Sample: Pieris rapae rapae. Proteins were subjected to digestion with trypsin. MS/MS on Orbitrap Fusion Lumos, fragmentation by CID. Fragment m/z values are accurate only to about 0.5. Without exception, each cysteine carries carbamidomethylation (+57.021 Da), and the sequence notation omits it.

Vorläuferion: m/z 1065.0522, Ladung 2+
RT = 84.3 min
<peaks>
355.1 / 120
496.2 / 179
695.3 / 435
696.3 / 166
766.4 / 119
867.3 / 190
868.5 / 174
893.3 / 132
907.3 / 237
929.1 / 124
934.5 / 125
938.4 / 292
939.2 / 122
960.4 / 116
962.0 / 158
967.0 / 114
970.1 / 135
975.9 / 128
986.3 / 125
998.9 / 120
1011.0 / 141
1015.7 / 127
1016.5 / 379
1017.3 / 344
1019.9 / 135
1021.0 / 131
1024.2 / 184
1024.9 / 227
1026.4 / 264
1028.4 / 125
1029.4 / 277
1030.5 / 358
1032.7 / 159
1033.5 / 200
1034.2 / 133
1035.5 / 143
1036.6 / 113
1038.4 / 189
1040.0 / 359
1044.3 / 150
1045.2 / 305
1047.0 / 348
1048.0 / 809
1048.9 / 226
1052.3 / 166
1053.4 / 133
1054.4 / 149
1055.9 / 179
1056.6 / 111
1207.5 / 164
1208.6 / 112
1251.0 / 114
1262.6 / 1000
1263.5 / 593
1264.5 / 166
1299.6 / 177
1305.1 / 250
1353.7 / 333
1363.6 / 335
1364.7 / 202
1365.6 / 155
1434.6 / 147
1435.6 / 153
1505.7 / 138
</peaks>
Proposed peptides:
* (-17.03)-QSALLQAATPINPSDDVIHR - 0.90
Modified residues: cyclisation to pyroglutamate on the N-terminus | Formula: C92H149N27O31 | Error: -0.7 ppm | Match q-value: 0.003 | From protein: Uncharacterized protein (PIBRA_LOCUS13192, A0A9P0XIB8) | Protein positions: 113-132
Fragment assignments: a4 355.1, b5 496.2, b7 695.3, b7 13C 696.3, b8 766.4, b9 867.3, y8 938.4, y8 13C 939.2, y9 1052.3, y9 13C 1053.4, parent-H2O(2+) 1055.9, y11 1262.6, y11 13C 1263.5, y12 1363.6, y12 13C 1364.7, y13 1434.6, y13 13C 1435.6, y14 1505.7